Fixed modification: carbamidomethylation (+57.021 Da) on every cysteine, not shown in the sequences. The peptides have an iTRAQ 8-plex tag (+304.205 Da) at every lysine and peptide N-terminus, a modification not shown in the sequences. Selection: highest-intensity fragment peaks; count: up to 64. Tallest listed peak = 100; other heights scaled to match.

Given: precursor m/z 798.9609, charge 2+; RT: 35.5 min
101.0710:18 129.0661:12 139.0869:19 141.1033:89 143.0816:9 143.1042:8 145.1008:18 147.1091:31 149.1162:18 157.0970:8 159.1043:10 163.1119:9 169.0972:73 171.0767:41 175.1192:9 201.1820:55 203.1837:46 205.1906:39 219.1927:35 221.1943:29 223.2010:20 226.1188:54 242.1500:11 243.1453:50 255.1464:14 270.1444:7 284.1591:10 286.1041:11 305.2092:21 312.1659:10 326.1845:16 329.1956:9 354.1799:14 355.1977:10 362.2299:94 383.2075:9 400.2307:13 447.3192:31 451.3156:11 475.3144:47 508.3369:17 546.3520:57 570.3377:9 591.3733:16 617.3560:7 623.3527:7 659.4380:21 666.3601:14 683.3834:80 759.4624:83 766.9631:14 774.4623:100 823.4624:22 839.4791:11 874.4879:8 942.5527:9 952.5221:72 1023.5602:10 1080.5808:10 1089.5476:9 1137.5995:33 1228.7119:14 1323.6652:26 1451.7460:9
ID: GIALDPAM[+15.9949]GK (firm, 99%)
PTMs: oxidation on M8 | Monoisotopic mass: 1595.9166 Da | Mass error: -5.9 ppm | Share of listed intensity explained: 32% | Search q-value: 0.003
Fragment matches:
305.2092: whole tag
362.2299: b1
447.3192: a2
451.3156: y1
475.3144: b2
508.3369: y2
546.3520: b3
591.3733: y3-CH4SO
659.4380: b4
759.4624: y5-CH4SO
766.9631: parent-CH4SO^2
774.4623: b5
823.4624: y5
874.4879: y6-CH4SO
942.5527: b7

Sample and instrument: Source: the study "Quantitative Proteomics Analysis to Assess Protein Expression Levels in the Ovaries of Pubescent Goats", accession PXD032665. Biological source: Capra hircus. Experimental condition: strain: Anhui white goat; material: ovary; itraq mix: prepubertal and pubertal ovaries. The digestion used trypsin. The data come from Q Exactive HF.